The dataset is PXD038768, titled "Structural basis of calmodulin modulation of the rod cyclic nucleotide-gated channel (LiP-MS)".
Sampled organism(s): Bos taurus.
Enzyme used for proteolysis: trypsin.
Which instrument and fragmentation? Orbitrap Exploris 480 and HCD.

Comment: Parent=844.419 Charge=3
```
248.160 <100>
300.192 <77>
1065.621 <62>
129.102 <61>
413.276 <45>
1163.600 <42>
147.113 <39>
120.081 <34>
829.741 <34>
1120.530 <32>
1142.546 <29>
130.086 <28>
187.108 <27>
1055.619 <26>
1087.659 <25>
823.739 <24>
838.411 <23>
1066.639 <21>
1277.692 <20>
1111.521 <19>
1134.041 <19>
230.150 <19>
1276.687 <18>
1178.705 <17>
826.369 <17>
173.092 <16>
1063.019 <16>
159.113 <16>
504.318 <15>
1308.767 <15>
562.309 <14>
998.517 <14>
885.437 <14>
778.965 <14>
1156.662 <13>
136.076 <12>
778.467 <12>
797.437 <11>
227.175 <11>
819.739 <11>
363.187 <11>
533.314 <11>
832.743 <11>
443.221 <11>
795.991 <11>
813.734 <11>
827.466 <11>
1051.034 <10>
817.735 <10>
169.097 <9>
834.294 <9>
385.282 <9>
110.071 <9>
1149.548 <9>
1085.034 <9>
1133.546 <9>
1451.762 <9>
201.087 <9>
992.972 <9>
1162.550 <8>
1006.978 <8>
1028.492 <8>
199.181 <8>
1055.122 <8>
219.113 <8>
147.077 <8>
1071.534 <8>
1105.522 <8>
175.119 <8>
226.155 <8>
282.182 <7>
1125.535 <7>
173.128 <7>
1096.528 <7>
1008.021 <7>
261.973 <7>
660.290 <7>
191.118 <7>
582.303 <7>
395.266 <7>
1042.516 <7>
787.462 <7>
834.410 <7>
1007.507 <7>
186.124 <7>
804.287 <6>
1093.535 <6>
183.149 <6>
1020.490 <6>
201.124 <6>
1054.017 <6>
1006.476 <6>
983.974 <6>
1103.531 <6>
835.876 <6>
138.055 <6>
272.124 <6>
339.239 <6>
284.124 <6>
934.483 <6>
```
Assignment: EATESFASDPILYRPVAVALDTK, carrying a potassium ion in place of a proton (+37.956 Da) at an undetermined site
Confidence: possible, 40%
Assigned peaks:
Imm-F: 120.081
y1-H2O: 129.102
y1-NH3: 130.086
Imm-Y: 136.076
y1: 147.113
a2: 173.092
b2: 201.087
y2-H2O: 230.150
y2: 248.160
b3-H2O: 284.124
y3: 363.187
y14(2+): 778.467
y14(2+) iso1: 778.965
precursor-H2O(3+): 838.411
b18-H2O(2+): 983.974
b18(2+): 992.972
y18-H2O(2+): 998.517
b19(2+): 1028.492
y19(2+): 1051.034
b20(2+): 1085.034
b21-H2O(2+): 1133.546
b21-NH3(2+): 1134.041
b21(2+): 1142.546